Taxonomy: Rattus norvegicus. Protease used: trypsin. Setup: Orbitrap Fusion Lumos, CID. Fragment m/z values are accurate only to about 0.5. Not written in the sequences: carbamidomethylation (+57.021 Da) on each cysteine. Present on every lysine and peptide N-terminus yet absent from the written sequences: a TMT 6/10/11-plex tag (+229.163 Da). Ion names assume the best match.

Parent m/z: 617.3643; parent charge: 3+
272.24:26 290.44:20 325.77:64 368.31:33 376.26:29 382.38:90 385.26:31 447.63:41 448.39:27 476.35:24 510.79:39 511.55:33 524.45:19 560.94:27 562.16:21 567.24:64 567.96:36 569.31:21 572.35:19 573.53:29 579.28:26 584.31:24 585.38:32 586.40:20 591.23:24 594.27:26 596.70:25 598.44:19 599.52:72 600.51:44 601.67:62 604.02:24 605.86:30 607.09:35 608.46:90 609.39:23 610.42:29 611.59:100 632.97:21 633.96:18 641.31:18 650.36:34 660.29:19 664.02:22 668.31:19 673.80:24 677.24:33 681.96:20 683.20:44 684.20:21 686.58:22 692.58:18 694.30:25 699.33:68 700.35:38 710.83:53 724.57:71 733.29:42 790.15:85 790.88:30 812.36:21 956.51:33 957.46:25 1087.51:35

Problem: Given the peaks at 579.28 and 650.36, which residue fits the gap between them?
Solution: Spacing 71.08 -> alanine (A), residue mass 71.04.

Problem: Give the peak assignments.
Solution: precursor-H2O+++ = 611.59 | b5++ = 382.38 | b13++ = 790.15 | y6+ = 699.33 | b4++ = 325.77 | b12++ = 733.29 | b6++ = 447.63 | y6+ 13C = 700.35 | y10+ = 1087.51 | b4+ = 650.36 | y9+ = 956.51 | b11++ = 677.24 | y5+ = 585.38 | y3+ = 385.26 | b3+ = 579.28 | y2+ = 272.24 | y9+ 13C = 957.46 | b7++ = 476.35 | y7+ = 812.36 | b3++ = 290.44

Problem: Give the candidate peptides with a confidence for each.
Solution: VIHAIMGSINSILPR - confident

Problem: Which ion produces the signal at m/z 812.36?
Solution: Identity of m/z 812.36: y7+ - the last 7 residues (INSILPR), charge 1+.

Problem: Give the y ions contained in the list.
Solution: y2, y3, y5, y6, y7, y9 and y10.

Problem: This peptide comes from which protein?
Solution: Very-long-chain 3-oxoacyl-CoA reductase (Hsd17b12, Q6P7R8), residues 273 to 287.